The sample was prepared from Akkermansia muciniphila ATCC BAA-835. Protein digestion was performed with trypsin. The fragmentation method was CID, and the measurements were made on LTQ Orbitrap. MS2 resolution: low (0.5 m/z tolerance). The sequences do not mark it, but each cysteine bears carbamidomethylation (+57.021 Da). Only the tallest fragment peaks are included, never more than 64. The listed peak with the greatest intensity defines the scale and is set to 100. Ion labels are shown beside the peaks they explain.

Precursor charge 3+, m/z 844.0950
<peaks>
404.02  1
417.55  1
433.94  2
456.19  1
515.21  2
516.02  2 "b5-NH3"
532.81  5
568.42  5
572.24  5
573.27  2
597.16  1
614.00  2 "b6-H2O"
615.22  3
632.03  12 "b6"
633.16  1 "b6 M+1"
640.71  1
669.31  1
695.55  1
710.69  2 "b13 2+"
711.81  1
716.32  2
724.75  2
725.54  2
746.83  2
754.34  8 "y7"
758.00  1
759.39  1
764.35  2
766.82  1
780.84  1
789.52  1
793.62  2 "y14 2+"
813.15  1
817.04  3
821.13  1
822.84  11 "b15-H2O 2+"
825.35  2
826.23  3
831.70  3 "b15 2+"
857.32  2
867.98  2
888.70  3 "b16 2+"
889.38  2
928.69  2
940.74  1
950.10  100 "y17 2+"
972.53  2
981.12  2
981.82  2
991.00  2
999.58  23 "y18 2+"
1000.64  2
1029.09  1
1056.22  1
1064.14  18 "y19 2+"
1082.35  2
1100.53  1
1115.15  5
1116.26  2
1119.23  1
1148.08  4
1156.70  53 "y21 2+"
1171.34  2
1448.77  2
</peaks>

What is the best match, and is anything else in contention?
1. AM(+15.99)GQEVPESHPQLELNPSNPLVK 0.99

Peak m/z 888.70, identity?
The signal at m/z 888.70 corresponds to b16 2+, namely the first 16 residues (AMGQEVPESHPQLELN), charge 2+.

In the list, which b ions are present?
b6, b13, b15 and b16.

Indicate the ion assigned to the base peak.
The signal at m/z 950.10 corresponds to y17 2+, namely the last 17 residues (PESHPQLELNPSNPLVK), charge 2+.